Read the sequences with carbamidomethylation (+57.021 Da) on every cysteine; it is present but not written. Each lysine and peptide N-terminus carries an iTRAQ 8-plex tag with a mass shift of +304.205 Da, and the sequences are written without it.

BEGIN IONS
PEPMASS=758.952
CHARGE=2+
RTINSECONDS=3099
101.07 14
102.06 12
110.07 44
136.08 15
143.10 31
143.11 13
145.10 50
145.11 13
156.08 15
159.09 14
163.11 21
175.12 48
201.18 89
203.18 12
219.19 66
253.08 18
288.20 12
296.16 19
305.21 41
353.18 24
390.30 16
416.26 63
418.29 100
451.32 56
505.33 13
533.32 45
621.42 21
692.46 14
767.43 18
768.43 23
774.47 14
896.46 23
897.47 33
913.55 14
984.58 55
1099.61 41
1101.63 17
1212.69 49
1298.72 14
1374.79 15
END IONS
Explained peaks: 101.07 [immonium Q], 175.12 [y1], 288.20 [y2], 390.30 [a1], 416.26 [y3], 418.29 [b1], 505.33 [a2], 533.32 [b2], 774.47 [b5], 913.55 [y8], 984.58 [y9], 1099.61 [y10], 1101.63 [b8]
Match: IDAGLVLDQLR
Confidence in the match: secure, 99%
Chemical formula: C60[13C]7H117N18[15N]O20
Intensity explained: 37%
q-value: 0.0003
Protein: Putative myosin heavy chain, non-muscle-like (C7M84_023302, A0A3R7MQU7)
Precursor neutral mass: 1515.889 Da
Order taken from the database: G4-L5, V6-D8

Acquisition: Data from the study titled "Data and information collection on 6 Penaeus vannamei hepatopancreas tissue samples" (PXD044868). Source organism: Penaeus vannamei. The sample: material: hepatopancreas; treatment: white spot syndrome virus infection; time: 12 h post infection. Proteolytic enzyme: trypsin. MS used: Q Exactive HF.